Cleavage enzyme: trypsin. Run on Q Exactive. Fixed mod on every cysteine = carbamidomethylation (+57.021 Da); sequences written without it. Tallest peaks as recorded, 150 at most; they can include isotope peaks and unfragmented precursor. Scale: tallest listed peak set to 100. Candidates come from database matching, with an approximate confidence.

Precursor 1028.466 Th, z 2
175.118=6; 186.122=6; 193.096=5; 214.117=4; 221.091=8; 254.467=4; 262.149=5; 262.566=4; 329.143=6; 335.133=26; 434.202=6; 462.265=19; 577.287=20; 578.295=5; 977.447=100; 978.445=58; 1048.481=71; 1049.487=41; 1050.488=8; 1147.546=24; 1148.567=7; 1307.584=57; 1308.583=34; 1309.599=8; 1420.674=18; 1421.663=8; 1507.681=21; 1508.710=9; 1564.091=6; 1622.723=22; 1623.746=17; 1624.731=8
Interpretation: GYNVDSLCVAPTSDDSLSR, very strong, 99%
Modifications: only the fixed ones
Cleavages seen: 12 of 18
Observed mass: 2054.917 Da
Stretches of unproven order: G1-Y2, D5-S6, P11-D14, S16-L17
Peak identities: y1 +R (175.118) | y2 +S (262.149) | y4 +SL (462.265) | y5 +D (577.287) | y9 (977.447) | y10 +A (1048.481) | y11 +V (1147.546) | y12 +C (1307.584) | y13 +L (1420.674) | y15 +DS (1622.723) | b2 +GY (221.091) | b3 +N (335.133) | b4 +V (434.202) | a2 (193.096) | int NV-CO (186.122) | int NV (214.117) | int NVD (329.143) | y5+i (578.295) | y9+i (978.445) | y10+i (1049.487) | y10+2i (1050.488) | y12+i (1308.583)